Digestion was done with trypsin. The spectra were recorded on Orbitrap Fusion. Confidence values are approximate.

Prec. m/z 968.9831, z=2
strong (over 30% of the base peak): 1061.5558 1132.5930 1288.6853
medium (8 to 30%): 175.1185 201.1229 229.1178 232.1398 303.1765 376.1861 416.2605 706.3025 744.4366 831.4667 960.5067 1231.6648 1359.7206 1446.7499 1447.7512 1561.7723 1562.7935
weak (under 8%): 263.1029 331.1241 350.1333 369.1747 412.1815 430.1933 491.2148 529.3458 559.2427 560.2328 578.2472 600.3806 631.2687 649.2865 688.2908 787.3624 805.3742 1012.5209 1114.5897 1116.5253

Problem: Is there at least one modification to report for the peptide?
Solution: No, none.

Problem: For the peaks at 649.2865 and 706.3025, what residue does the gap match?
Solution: For a gap of 57.0160, the match is glycine (G), with residue mass 57.0215.

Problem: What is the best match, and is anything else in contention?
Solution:
1) DLFDSAGVATESGSALLAGR | very high, 99%

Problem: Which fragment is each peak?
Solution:
y1	175.1185
a2	201.1229
b2	229.1178
y2	232.1398
int FD	263.1029
y3	303.1765
int DSAG	331.1241
int FDS	350.1333
b3	376.1861
y4	416.2605
b4	491.2148
y5	529.3458
b5-H2O	560.2328
b5	578.2472
y6	600.3806
b6-H2O	631.2687
b6	649.2865
b7-H2O	688.2908
b7	706.3025
y8	744.4366
b8-H2O	787.3624
b8	805.3742
y9	831.4667
y10	960.5067
y11	1061.5558
y12-H2O	1114.5897
y12	1132.5930
y13	1231.6648
y14	1288.6853
y15	1359.7206
y16	1446.7499
y16 isotope	1447.7512
y17	1561.7723

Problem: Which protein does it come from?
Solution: Amidase family protein (SPO3418, Q5LMZ4, Ruegeria pomeroyi), residues 81 to 100.

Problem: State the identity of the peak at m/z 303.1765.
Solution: Ion: y3. m/z: 303.1765. Corresponds to the last 3 residues (AGR), charge 1+.

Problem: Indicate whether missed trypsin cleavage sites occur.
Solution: None.